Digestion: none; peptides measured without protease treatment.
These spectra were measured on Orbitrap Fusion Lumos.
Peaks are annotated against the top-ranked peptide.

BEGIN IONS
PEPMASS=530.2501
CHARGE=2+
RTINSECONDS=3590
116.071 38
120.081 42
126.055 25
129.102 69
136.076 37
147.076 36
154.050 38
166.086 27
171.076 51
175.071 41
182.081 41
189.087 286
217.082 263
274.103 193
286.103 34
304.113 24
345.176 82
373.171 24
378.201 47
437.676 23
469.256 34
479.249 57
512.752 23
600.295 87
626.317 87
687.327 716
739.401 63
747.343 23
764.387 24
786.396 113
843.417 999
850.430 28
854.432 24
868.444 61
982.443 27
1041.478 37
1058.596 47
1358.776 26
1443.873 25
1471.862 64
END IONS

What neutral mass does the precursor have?
1058.486 Da, obtained as 2 × (m/z − 1.00728).

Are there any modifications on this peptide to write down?
No.

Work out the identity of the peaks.
y1 +F	166.086
y3 +RF	469.256
y4 +M	600.295
y5 +S	687.327
y6 +V	786.396
y7 +G	843.417
b2 +SE	217.082
b3 +G	274.103
b4 +V	373.171
b7 +SMR	747.343
a2	189.087
a4	345.176
immonium F	120.081

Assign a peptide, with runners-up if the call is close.
SEGVSMRFF
Match probability: 0.99

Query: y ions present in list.
y1, y3, y4, y5, y6 and y7.

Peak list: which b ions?
b2, b3, b4 and b7.

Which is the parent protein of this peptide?
Phosphatidylinositol 3,4,5-trisphosphate 5-phosphatase 1 (INPP5D, Q92835), residues 68 to 76.

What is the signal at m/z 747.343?
m/z 747.343 is due to b7, that is, the first 7 residues (SEGVSMR), charge 1+.